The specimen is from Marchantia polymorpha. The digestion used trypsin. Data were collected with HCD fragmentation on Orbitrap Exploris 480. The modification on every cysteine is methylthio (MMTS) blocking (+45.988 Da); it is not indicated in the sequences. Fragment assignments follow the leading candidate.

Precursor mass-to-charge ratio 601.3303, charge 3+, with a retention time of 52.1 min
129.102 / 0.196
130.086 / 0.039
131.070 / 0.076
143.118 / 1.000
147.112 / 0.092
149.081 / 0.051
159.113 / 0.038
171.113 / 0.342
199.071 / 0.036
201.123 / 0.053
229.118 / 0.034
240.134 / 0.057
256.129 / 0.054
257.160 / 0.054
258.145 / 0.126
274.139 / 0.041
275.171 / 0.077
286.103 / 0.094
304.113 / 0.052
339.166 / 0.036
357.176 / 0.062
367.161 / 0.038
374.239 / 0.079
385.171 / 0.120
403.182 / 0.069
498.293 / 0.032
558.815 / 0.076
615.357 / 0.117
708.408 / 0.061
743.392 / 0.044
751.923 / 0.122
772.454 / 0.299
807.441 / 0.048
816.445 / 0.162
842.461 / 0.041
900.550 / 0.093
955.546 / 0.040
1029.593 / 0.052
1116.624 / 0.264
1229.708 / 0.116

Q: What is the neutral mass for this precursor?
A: 1800.969 Da, from (m/z − 1.00728) × 3.

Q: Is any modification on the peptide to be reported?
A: No.

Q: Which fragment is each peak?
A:
| m/z | ion |
|---|---|
| 143.118 | a2 |
| 171.113 | b2 |
| 772.454 | y7 |
| 1116.624 | y10 |
| 129.102 | y1-H2O |
| 816.445 | y15++ |
| 258.145 | y2-NH3 |
| 751.923 | y14++ |
| 615.357 | y11++ |
| 1229.708 | y11 |
| 286.103 | ESS-H2O internal |
| 900.550 | y8 |
| 147.112 | y1 |
| 374.239 | y3 |
| 275.171 | y2 |
| 558.815 | y10++ |
| 403.182 | VESS internal |
| 708.408 | y13++ |
| 256.129 | SSV-H2O internal |
| 257.160 | y2-H2O |
| 201.123 | IS internal |
| 1029.593 | y9 |
| 304.113 | ESS internal |
| 807.441 | y15-H2O++ |
| 274.139 | SSV internal |
| 130.086 | y1-NH3 |
| 229.118 | VE internal |
| 498.293 | PSTIV internal |

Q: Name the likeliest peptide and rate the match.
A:
#1 AVESSVISEKPSTIVQK	probable, 90%

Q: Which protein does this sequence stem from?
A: VPS9 domain-containing protein (AXG93_4875s1520, A0A176WQ45), residues 398 to 414.